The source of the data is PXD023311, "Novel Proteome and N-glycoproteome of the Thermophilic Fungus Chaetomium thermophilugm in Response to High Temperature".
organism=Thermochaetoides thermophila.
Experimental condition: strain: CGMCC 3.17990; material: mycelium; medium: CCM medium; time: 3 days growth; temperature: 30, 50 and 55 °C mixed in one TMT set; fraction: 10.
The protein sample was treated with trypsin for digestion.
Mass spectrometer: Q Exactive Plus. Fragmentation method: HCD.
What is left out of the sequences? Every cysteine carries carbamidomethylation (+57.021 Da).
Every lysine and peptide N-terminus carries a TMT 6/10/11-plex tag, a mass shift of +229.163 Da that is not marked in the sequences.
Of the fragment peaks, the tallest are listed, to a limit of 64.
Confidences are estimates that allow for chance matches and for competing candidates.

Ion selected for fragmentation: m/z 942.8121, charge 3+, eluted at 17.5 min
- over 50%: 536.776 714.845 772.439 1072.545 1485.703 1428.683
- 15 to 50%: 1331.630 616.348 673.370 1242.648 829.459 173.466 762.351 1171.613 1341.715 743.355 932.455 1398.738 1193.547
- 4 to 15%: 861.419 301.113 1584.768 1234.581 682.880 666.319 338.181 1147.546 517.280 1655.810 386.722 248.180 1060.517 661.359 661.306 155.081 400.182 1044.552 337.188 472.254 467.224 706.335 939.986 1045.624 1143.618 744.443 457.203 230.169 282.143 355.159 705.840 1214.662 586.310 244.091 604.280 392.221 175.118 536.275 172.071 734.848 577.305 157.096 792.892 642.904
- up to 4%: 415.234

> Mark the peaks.
155.081 (internal-GP), 157.096 (internal-VG), 172.071 (internal-GN), 175.118 (y1+), 230.169 (cleaved tag), 244.091 (internal-NE), 282.143 (internal-PPS), 301.113 (internal-GNE), 338.181 (y2+), 400.182 (internal-VGNE), 467.224 (y3+), 517.280 (b3+), 604.280 (y4+), 616.348 (b4+), 661.306 (y5+), 666.319 (y12++), 673.370 (b5+), 705.840 (y13-H2O++), 706.335 (y13-NH3++), 714.845 (y13++), 734.848 (y14-NH3++), 743.355 (y14++), 744.443 (a6+), 762.351 (y6+), 772.439 (b6+), 792.892 (y15++), 829.459 (b7+), 861.419 (y7+), 932.455 (y8+), 1044.552 (a9+), 1060.517 (y9+), 1072.545 (b9+), 1143.618 (a10+), 1147.546 (y10+), 1171.613 (b10+), 1214.662 (a11+), 1234.581 (y11+), 1242.648 (b11+), 1331.630 (y12+), 1341.715 (b12+), 1398.738 (b13+), 1428.683 (y13+), 1485.703 (y14+), 1584.768 (y15+), 1655.810 (y16+)

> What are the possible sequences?
DTAVGVGNEVAVGPPSSQAVTGHEYR - 99%